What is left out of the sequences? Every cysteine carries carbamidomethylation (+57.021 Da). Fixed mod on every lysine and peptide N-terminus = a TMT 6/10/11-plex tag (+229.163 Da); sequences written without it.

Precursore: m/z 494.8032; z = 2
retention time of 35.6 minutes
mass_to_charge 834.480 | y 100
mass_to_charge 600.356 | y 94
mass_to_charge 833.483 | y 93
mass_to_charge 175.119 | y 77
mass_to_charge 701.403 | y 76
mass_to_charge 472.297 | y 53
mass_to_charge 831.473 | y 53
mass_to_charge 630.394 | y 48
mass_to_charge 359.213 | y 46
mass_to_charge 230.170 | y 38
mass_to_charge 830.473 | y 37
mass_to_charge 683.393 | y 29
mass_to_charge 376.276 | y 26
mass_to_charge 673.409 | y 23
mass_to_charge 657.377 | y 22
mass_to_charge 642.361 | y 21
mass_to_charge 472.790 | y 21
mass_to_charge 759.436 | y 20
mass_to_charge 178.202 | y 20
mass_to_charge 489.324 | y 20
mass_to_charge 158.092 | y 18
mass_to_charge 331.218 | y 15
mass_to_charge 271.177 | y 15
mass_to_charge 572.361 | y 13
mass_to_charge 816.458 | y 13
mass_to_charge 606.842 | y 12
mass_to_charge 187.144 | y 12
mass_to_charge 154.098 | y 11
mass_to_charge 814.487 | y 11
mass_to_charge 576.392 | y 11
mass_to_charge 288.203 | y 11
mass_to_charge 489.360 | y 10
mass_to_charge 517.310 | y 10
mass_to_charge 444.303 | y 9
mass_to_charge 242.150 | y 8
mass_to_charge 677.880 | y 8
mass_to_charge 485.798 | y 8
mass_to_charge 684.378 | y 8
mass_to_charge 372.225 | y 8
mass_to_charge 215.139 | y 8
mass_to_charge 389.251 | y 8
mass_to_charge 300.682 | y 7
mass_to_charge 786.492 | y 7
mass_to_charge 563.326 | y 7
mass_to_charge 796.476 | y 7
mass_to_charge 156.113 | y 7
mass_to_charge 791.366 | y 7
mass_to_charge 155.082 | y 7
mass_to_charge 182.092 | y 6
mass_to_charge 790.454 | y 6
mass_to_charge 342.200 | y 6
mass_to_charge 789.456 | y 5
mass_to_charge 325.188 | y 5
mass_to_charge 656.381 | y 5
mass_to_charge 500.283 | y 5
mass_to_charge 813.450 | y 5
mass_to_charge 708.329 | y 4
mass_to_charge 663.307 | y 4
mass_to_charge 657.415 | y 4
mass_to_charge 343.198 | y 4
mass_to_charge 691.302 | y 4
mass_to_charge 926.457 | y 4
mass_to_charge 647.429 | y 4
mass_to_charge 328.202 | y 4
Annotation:
y1 +R: 175.119
y2 +L: 288.203
y3 +T: 389.251
y5 +AG: 517.310
y6 +L: 630.394
b1 +E: 359.213
b2 +L: 472.297
b4 +AG: 600.356
b5 +T: 701.403
b6 +L: 814.487
y1-NH3: 158.092
y2-NH3: 271.177
y3-NH3: 372.225
y5-NH3: 500.283
b5-H2O: 683.393
b6-H2O: 796.476
a1: 331.218
a2: 444.303
a4: 572.361
a5: 673.409
a6: 786.492
p-H2O 2+: 485.798
int. TL-CO: 187.144
int. TL: 215.139
int. LAG: 242.150
int. LAGT: 343.198
tag ion: 230.170
Proposed peptide: ELAGTLR (95%)
Theoretical neutral mass: 987.5916 Da
Share of listed intensity explained: 52%
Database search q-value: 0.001
Organism: Mus musculus
Observed mass: 987.592 Da

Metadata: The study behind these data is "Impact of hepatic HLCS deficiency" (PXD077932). The sample was taken from Mus musculus. Recorded for this sample: run type: fraction series; material: liver; genotype: Hlcs floxed; time: 24 h fasted; tmt mix: eGFP-injected control and iCre-injected Hlcs liver knockout; fraction: 18. Digestion enzyme: trypsin. Mass spectrometer Orbitrap Fusion Lumos, fragmentation HCD.